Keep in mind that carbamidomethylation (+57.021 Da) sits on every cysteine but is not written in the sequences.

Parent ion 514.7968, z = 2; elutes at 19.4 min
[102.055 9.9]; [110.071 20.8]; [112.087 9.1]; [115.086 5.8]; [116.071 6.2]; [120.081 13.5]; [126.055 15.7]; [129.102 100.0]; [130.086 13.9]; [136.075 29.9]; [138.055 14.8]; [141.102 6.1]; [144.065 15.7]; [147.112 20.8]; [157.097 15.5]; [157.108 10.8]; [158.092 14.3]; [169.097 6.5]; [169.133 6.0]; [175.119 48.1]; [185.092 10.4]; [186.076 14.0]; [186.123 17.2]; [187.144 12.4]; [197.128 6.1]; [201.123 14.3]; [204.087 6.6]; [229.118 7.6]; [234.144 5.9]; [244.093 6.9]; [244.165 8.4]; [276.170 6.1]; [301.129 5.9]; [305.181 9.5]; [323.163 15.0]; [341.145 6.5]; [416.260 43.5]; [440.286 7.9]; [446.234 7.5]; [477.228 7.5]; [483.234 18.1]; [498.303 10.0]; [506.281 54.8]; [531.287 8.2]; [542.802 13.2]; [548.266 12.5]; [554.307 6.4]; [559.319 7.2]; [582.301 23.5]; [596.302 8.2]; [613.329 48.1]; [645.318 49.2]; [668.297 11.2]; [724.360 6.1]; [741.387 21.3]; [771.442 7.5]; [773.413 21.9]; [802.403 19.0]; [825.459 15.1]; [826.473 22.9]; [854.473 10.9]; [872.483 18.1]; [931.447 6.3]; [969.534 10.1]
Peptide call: RVLEDQLR
Reliability: high, 99%
Calculated monoisotopic mass: 1027.5774 Da | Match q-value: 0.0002 | Protein match: Major antigen-like (LOC116302485, A0A6P8ILG1) | Order taken from the database: L3-E4
Interpreted peaks: imm. E = 102.055 | imm. R-NH3 = 112.087 | y1-H2O = 157.108 | y1-NH3 = 158.092 | y1 = 175.119 | y3 = 416.260 | b4 = 498.303 | precursor-NH3++ = 506.281 | y4 = 531.287 | b5-NH3 = 596.302 | b5 = 613.329 | b6-NH3 = 724.360 | b6 = 741.387 | y6 = 773.413 | a7 = 826.473 | b7 = 854.473 | y7 = 872.483

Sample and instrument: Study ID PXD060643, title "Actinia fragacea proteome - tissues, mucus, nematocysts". This sample is of Actinia fragacea origin. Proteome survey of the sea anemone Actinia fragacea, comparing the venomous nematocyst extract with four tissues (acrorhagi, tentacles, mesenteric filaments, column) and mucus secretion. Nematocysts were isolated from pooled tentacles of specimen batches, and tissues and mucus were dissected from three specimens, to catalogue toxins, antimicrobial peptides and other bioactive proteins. SDT lysis with sonication (tissues homogenised), FASP with trypsin digestion, C18 desalting; nano-LC-MS/MS on PepMap C18 column, Q Exactive HF, positive mode, data-dependent top-15 acquisition. Sample conditions: material: nematocysts; extract: SDT buffer protein extract, trypsin digest. The proteins were cleaved with trypsin. The instrument in this experiment was Q Exactive HF.